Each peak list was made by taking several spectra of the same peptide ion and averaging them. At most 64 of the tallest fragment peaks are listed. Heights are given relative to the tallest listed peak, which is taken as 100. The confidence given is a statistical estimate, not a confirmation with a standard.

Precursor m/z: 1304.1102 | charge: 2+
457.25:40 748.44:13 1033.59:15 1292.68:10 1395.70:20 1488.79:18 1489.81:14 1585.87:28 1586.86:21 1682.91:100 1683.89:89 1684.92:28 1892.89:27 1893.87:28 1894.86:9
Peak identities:
  748.44 y6
  1033.59 y9 +GEV
  1292.68 y11 +QM
  1488.79 y13 +PV
  1585.87 y14 +P
  1682.91 y15 +P
  1892.89 y17 +PL
  457.25 a4
  1489.81 y13 isotope
  1586.86 y14 isotope
  1683.89 y15 isotope
  1893.87 y17 isotope
Candidate: EEPETEPLPPPVQMGEVSEEDLR
How sure: 0.90
Lower-ranked matches: n/a
Modifications: none | Formula: C111H175N27O43S | Calculated monoisotopic mass: 2606.2058 Da | Matched intensity: 88% | Backbone bonds with an ion: 7 of 22 | Residues the ladder does not order: E1-E6, P7-L8, P11-V12, Q13-M14, G15-V17, S18-R23

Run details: Sample from Zea mays. The experiment used HCD for fragmentation. The fragment scans are low resolution (about ±0.5 m/z).